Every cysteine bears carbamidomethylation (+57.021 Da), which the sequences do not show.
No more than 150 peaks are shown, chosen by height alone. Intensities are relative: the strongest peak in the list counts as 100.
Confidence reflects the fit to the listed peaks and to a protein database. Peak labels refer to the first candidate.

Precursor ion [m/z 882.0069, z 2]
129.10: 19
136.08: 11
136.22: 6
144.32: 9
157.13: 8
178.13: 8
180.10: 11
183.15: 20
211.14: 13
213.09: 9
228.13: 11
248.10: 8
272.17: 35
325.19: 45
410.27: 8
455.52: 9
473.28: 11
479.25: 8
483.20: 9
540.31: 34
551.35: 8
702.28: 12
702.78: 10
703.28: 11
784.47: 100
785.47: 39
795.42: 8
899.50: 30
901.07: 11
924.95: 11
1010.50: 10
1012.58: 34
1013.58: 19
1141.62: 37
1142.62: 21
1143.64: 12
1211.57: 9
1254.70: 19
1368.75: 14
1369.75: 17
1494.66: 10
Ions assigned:
473.28,y4
784.47,y7 +PTI
899.50,y8 +D
1012.58,y9 +I
1141.62,y10 +E
1254.70,y11 +L
1368.75,y12 +N
157.13,a2
183.15,int(PL-CO)
211.14,int(PL)
213.09,int(DP)
228.13,int(LN)
325.19,int(PLN)
785.47,y7 M+1
1013.58,y9 M+1
1142.62,y10 M+1
1369.75,y12 M+1
Assignment: LAPLNLEIDPTIQAVR
Conf.: 0.90
Lower-ranked matches: none in contention
PTMs: none | Elemental formula: C79H135N21O24 | Calculated monoisotopic mass: 1761.9989 Da | Precursor error: +0.2 ppm | Matched intensity: 61% | Cleavages seen: 7 of 15 | Peptide ends: one end was not made by the enzyme | Residues the ladder does not order: L1-L4, P10-I12, Q13-R16

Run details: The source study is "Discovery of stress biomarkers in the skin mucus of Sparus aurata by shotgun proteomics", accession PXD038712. The sample material stems from Sparus aurata. The sample: material: skin mucus; treatment: hypoxia. Digestion enzyme: trypsin. These spectra were measured on Q Exactive.